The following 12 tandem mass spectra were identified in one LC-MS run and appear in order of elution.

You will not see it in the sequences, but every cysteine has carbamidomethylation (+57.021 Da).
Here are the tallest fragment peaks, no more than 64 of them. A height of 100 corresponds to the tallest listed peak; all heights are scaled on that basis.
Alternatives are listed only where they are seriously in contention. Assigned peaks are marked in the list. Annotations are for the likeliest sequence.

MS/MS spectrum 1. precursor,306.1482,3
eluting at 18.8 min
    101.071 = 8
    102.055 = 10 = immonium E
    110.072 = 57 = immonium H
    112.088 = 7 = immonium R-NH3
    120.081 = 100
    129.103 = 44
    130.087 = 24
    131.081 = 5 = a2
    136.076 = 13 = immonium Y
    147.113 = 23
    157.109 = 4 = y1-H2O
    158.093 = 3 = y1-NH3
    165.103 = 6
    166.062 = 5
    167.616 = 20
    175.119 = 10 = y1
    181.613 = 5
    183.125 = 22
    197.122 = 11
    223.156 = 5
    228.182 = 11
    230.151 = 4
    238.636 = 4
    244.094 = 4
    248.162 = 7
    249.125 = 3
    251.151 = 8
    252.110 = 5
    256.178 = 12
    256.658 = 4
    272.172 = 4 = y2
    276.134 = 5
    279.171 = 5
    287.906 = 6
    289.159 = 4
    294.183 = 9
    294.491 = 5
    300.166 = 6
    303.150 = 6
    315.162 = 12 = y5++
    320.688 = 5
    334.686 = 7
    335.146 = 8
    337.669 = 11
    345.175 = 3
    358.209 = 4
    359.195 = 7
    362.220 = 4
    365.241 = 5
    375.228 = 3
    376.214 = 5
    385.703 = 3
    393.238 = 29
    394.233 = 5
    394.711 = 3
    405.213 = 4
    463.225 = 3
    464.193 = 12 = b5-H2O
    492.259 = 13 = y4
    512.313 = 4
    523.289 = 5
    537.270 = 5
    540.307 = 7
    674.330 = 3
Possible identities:
1. SAEHGYPR [good, 95%]
Calculated mass: 915.4199 Da
Mass error: +3.1 ppm
Bonds covered: 4 of 7
Protein: Cytosolic beta-glucosidase (A0A8R2GBU8)
Organism: Bombyx mori

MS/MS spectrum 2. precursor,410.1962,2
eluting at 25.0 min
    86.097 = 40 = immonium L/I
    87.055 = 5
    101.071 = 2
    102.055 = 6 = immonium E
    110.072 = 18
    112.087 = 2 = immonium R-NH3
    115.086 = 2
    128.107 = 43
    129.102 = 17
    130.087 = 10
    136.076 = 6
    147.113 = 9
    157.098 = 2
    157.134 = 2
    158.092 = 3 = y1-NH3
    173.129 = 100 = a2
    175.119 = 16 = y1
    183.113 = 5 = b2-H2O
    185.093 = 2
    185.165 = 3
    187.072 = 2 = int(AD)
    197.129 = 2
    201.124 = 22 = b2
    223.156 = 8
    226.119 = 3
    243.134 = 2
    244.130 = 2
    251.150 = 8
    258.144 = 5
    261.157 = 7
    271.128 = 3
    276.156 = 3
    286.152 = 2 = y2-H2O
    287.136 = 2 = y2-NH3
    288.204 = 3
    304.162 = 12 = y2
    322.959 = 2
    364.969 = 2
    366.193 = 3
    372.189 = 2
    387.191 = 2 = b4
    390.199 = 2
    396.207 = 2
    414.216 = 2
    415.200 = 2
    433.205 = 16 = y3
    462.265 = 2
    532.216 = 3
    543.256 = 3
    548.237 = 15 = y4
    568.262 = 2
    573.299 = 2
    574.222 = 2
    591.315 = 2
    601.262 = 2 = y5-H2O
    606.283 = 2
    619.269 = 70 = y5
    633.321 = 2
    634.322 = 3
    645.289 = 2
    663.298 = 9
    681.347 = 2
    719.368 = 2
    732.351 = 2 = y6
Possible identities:
1. SLADEER [firm, 99%]
Calculated mass: 818.3770 Da
Mass error: +1.0 ppm
Bonds covered: 6 of 6

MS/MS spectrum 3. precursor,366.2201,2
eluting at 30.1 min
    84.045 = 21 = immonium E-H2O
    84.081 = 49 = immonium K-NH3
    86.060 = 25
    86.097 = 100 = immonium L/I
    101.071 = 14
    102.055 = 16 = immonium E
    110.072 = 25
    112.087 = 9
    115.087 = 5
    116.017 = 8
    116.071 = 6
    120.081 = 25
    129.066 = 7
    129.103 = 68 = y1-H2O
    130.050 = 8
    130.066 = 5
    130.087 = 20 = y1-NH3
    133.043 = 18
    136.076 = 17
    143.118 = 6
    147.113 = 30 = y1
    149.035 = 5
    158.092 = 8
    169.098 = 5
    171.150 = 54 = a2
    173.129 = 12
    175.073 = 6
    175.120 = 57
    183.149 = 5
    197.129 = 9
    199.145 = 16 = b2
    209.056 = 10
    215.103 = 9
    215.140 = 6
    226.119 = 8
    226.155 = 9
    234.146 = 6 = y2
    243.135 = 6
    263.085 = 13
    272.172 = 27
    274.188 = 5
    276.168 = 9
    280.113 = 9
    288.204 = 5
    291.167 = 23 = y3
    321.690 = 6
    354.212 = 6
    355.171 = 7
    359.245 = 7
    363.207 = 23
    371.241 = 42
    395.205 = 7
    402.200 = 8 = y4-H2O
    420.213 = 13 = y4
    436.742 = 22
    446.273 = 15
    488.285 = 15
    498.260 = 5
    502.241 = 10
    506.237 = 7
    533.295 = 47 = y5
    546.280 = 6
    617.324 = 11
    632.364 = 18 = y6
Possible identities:
1. VVLEGSK [firm, 99%]
Calculated mass: 730.4225 Da
Mass error: +4.3 ppm
Bonds covered: 6 of 6
Protein: Uncharacterized protein (A0A8R2C9N6)
Organism: Bombyx mori

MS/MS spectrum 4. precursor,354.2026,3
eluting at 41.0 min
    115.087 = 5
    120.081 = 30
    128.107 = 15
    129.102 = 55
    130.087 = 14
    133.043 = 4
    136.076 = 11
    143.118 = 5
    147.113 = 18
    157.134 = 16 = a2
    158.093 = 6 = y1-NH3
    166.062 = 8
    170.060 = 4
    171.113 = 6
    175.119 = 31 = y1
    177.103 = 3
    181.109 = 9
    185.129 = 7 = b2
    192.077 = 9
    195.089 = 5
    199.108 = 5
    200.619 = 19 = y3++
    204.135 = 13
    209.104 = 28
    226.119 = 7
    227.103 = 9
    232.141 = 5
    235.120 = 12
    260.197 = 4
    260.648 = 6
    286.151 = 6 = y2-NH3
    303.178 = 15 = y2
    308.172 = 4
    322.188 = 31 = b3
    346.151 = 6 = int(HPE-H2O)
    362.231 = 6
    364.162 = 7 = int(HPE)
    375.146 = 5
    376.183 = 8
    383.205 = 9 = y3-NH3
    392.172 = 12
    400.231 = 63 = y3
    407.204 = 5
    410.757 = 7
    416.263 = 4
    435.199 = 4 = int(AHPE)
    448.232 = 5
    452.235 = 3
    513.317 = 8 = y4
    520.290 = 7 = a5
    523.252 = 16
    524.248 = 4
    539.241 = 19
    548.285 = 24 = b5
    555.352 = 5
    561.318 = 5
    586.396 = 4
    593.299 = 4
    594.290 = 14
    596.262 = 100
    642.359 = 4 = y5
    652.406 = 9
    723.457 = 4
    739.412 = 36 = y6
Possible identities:
1. LAHPEIPQR [firm, 99%]
Calculated mass: 1059.5825 Da
Mass error: +3.2 ppm
Bonds covered: 7 of 8
Protein: Fatty acid synthase (O01678)
Organism: Bombyx mori

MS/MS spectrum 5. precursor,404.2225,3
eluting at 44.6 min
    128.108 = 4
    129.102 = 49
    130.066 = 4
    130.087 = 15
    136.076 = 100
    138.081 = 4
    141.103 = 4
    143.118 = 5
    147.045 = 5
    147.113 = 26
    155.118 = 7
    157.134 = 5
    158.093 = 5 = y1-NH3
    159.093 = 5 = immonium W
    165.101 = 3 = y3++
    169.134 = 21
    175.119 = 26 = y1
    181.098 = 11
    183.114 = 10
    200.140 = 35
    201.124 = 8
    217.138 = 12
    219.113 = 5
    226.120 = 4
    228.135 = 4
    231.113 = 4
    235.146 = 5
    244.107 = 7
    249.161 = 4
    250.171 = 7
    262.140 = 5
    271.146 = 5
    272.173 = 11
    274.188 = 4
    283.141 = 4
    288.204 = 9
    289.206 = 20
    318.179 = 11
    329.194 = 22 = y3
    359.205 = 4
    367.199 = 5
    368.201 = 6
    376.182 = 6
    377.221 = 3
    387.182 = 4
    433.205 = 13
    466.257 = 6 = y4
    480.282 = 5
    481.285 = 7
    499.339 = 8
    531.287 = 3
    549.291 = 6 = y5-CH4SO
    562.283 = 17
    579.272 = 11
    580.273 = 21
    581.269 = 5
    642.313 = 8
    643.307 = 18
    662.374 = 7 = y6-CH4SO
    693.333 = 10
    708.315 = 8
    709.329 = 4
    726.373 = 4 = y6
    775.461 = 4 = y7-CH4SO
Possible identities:
1. KGWLLM[Oxidation]HPGR [good, 90%]
Calculated mass: 1209.6441 Da
Mass error: +1.3 ppm
Bonds covered: 4 of 9

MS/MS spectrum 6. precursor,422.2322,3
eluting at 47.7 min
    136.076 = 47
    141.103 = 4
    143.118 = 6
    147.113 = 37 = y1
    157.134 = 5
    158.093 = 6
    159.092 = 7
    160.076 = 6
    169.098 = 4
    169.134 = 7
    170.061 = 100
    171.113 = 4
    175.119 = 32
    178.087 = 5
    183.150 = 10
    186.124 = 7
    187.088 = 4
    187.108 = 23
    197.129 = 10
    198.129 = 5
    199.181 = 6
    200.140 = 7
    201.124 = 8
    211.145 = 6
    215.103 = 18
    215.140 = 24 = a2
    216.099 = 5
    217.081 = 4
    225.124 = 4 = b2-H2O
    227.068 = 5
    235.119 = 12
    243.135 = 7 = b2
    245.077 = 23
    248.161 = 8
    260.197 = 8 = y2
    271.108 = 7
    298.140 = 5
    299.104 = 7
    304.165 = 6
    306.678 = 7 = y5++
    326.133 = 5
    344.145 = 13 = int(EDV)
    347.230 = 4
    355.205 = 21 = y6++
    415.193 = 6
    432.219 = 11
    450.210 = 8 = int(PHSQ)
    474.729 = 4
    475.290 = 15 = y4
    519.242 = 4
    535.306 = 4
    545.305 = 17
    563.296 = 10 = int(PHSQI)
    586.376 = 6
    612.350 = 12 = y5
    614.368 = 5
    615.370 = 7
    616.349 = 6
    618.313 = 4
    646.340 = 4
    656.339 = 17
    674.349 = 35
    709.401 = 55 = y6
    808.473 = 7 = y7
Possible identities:
1. LEDVVPHSQIK [good, 90%]
Calculated mass: 1263.6823 Da
Mass error: -5.9 ppm
Bonds covered: 7 of 10
Protein: Transmembrane protein 214 (A0A8R1WLS5)
Organism: Bombyx mori

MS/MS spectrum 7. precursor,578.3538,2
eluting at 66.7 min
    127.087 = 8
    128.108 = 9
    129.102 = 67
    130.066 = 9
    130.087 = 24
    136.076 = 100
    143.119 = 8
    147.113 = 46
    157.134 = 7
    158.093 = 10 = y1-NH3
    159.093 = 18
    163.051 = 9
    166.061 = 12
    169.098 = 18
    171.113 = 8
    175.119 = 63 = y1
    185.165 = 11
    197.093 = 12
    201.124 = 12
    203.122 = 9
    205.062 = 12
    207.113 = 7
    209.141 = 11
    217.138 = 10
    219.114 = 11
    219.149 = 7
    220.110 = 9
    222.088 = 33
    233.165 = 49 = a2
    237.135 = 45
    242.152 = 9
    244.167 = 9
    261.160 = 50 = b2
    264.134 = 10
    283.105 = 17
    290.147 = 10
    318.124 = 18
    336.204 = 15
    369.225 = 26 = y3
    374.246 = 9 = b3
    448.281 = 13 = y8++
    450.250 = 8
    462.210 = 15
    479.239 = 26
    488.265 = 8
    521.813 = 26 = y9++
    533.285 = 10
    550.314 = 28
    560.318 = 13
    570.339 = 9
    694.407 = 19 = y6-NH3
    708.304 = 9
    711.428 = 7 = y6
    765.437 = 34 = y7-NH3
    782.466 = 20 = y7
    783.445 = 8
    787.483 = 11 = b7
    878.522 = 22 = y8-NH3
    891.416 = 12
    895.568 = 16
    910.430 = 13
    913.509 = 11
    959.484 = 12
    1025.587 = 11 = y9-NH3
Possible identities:
1. IFLASVRPPR [firm, 99%]
Calculated mass: 1154.6924 Da
Mass error: +0.5 ppm
Bonds covered: 6 of 9
Protein: Staphylococcal nuclease domain-containing protein 1 (Tudor-SN, D9N4J4)
Organism: Bombyx mori

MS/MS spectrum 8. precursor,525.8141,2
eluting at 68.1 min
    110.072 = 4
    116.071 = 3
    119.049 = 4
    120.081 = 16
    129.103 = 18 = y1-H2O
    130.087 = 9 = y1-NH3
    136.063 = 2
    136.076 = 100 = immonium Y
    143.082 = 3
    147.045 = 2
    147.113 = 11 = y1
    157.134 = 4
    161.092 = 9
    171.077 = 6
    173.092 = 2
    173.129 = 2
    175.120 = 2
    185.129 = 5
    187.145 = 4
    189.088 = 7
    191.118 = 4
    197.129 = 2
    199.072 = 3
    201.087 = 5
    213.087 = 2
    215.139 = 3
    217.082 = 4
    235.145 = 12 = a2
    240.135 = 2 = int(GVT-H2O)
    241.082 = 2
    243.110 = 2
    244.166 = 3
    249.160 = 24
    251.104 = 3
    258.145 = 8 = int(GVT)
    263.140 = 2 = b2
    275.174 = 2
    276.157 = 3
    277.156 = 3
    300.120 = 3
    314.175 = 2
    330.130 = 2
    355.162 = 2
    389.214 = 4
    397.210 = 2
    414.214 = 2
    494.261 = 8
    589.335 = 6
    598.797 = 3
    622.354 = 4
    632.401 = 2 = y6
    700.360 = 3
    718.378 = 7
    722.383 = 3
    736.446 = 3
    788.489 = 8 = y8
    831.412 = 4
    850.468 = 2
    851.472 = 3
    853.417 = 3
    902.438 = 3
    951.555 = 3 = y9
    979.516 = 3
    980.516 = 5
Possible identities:
1. VYGVTTALVK [good, 90%]
Calculated mass: 1049.6121 Da
Mass error: +1.5 ppm
Bonds covered: 4 of 9
Looks chimeric with: YLTSEEDLKAFEK (3+), giving 276.157 y2, 277.156 b2, 494.261 y4, 622.354 y5, 850.468 y7, 979.516 y8

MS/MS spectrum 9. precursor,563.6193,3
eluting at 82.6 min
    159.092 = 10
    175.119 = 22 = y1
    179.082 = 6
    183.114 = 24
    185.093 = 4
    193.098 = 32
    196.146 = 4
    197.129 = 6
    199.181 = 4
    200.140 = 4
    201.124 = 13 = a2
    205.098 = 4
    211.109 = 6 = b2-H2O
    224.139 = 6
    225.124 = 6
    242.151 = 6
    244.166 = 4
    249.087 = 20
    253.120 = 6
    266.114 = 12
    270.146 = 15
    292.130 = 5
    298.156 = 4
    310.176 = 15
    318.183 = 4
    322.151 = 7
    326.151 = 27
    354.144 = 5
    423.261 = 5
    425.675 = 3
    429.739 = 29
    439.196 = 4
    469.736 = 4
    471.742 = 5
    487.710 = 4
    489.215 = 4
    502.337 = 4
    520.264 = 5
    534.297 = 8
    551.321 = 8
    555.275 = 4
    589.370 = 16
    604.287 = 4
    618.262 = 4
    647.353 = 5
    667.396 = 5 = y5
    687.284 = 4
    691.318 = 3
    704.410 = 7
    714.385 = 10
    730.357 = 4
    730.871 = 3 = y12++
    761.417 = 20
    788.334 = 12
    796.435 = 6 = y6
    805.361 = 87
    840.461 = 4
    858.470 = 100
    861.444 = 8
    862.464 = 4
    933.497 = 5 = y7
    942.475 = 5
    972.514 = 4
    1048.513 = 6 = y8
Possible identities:
1. EVANNIDHEFFVVR [good, 90%]
Calculated mass: 1687.8318 Da
Mass error: +2.5 ppm
Bonds covered: 6 of 13

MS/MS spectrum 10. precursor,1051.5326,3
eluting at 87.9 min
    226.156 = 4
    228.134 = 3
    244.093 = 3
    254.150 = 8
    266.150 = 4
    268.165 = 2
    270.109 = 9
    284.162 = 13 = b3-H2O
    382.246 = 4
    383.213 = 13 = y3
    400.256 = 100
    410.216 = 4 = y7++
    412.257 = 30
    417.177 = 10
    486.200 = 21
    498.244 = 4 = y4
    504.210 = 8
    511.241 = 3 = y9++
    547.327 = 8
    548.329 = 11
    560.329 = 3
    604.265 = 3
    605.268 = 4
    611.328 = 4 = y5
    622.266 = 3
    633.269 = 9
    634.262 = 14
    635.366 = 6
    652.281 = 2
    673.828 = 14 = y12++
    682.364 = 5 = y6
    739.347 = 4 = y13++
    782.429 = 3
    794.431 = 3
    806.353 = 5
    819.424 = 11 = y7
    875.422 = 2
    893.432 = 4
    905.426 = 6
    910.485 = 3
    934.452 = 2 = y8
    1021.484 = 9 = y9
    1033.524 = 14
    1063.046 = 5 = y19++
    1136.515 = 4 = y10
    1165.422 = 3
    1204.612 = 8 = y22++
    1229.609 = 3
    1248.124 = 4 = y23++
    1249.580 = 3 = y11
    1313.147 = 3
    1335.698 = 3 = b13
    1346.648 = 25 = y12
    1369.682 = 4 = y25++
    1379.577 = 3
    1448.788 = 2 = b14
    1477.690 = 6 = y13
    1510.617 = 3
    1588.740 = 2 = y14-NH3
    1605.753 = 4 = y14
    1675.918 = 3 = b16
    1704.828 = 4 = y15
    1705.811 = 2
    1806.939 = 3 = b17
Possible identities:
1. ITSLNESPSVHGIIVQMPLDSDHAIDAHR [firm, 99%]
Calculated mass: 3151.5720 Da
Mass error: +1.2 ppm
Bonds covered: 18 of 28

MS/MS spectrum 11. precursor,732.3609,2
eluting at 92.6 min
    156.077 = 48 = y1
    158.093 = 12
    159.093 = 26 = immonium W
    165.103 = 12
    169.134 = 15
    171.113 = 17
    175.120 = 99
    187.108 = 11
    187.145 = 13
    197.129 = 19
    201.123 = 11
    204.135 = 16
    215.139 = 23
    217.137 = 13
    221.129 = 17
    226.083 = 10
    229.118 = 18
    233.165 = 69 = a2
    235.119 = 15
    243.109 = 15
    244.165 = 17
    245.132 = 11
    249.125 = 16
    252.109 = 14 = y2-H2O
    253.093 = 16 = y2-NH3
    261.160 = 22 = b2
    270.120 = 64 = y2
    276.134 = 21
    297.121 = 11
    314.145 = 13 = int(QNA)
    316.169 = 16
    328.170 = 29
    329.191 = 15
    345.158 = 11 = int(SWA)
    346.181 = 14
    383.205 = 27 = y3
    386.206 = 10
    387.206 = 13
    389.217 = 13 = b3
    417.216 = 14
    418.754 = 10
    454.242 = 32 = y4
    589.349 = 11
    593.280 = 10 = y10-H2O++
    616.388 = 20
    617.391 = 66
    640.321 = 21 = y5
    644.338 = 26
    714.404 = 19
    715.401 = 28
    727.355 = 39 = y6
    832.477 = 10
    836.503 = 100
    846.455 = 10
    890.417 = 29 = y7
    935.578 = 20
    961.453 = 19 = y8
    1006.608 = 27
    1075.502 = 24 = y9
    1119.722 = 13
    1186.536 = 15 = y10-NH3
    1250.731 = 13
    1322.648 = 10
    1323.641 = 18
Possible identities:
1. LFQNAYSWAINH [firm, 99%]
Calculated mass: 1462.6993 Da
Mass error: +5.4 ppm
Bonds covered: 10 of 11
Protein: Phosphoribosylformylglycinamidine synthase (A0A8R1WNH8)
Organism: Bombyx mori
Looks chimeric with: LTMLAVPHLIQTK (2+), giving 215.139 b2, 346.181 b3, 836.503 y7, 1006.608 y9, 1250.731 y11

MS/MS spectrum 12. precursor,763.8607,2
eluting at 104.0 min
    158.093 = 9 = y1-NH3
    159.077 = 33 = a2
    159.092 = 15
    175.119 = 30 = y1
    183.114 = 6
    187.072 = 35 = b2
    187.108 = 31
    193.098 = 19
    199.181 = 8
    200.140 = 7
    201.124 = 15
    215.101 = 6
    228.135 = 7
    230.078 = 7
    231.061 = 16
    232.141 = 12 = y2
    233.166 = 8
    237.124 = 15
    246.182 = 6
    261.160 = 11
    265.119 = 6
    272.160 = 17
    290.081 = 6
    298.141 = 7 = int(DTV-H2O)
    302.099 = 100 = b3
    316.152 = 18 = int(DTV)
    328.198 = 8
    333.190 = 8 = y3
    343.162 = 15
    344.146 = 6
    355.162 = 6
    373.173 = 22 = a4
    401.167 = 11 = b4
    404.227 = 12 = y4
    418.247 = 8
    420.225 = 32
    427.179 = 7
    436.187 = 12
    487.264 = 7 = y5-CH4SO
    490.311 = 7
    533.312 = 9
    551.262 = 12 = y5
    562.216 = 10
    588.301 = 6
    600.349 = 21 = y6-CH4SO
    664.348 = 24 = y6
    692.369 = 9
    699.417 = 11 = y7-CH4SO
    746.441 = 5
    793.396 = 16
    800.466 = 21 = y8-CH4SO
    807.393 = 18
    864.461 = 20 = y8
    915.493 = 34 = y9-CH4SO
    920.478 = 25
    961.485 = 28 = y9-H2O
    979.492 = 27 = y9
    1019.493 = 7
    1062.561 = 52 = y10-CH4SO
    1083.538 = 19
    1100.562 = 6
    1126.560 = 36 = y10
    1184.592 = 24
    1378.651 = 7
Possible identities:
1. GEDVFDTVLM[Oxidation]ATGR [firm, 99%]
Calculated mass: 1525.7083 Da
Mass error: -0.9 ppm
Bonds covered: 11 of 13
Looks chimeric with: DDLTYLDSDMLVK (2+), giving 231.061 b2, 246.182 y2, 344.146 b3, 692.369 y6, 807.393 y7, 920.478 y8, 1083.538 y9, 1184.592 y10

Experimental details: Sample species: Bombyx mori. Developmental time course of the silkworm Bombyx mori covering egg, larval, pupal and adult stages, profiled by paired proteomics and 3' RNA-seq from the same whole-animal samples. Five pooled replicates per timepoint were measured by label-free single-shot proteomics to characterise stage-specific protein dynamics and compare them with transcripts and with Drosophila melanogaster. Conditions of this sample: material: whole animal; time: pupa, day 3 post-pupation; stage: pupa. Digestion protease: trypsin. Recorded with HCD fragmentation (instrument: Orbitrap Exploris 480).